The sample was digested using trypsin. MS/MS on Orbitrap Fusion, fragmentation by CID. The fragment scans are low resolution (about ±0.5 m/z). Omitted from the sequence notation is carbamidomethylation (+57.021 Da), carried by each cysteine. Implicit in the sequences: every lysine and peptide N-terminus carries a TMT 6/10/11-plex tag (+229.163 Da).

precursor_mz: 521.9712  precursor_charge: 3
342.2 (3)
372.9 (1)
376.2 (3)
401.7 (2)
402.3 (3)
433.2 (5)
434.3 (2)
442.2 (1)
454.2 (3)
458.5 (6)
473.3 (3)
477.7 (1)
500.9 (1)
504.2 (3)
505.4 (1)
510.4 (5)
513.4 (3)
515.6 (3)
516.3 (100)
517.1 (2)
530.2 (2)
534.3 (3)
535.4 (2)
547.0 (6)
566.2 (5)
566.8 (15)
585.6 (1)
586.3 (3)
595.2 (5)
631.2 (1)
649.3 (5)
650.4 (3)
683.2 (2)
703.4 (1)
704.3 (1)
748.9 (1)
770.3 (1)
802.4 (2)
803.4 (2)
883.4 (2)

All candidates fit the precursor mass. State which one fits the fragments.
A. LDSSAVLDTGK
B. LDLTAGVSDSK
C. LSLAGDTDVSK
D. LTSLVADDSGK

Best fit: A

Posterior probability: 0.99
Fragment annotation:
y1 376.2
b6++ 401.7
y2 433.2
y2 iso1 434.3
y8++ 510.4
y3 534.3
y4 649.3
y4 iso1 650.4
b5 703.4
b6 802.4